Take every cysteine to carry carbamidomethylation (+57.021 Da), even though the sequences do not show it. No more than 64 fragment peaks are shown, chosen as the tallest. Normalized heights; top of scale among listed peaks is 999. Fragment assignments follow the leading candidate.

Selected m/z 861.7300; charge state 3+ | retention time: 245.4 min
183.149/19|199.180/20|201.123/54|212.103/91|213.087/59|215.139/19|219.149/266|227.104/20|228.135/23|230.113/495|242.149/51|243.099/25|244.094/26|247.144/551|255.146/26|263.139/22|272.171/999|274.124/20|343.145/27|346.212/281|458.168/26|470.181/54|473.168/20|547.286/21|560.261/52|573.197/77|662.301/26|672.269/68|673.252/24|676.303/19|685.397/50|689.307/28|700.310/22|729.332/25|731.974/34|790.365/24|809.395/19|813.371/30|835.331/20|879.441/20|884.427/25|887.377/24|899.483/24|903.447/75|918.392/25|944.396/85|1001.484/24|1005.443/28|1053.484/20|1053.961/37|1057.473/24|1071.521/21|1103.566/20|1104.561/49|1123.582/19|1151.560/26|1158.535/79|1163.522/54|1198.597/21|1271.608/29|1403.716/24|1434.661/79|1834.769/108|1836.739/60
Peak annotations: [(272.171, "y2"), (676.303, "y6"), (813.371, "y7"), (944.396, "y8"), (1057.473, "y9"), (1158.535, "y10"), (1271.608, "y11"), (1434.661, "y12"), (1005.443, "y17^2"), (1053.961, "y18^2"), (247.144, "b2"), (346.212, "b3"), (255.146, "y2-17"), (918.392, "b8-17"), (219.149, "a2"), (213.087, "int. PN(+0.98)"), (215.139, "int. IT"), (263.139, "int. VY")]
Rank 1: VFVMPN(+0.98)MDDVYITIMHSAMDPR, almost certain, 98%
Modified residues: deamidation on N6
Elemental formula: C113H175N27O34S4
Calculated mass: 2582.1678 Da
Mass error: +0.2 ppm
Matched intensity: 56%
Backbone bonds with an ion: 12 of 21
Precursor neutral mass: 2582.168 Da

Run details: The sample analysed here came from Homo sapiens. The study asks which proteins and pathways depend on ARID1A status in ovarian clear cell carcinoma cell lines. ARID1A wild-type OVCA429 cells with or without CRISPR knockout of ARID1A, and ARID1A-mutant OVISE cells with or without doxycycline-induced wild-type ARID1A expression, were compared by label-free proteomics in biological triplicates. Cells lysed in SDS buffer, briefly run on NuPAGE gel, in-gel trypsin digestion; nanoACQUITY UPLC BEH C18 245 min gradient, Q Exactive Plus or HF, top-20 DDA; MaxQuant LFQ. Conditions of this sample: strain: OVISE; material: cultured cells; genotype: ARID1A mutant with tet-inducible wild-type ARID1A; treatment: vehicle (DMSO); time: 96 h; medium: RPMI 1640 with 10% fetal calf serum. The proteins were cleaved with trypsin. Fragmentation: HCD.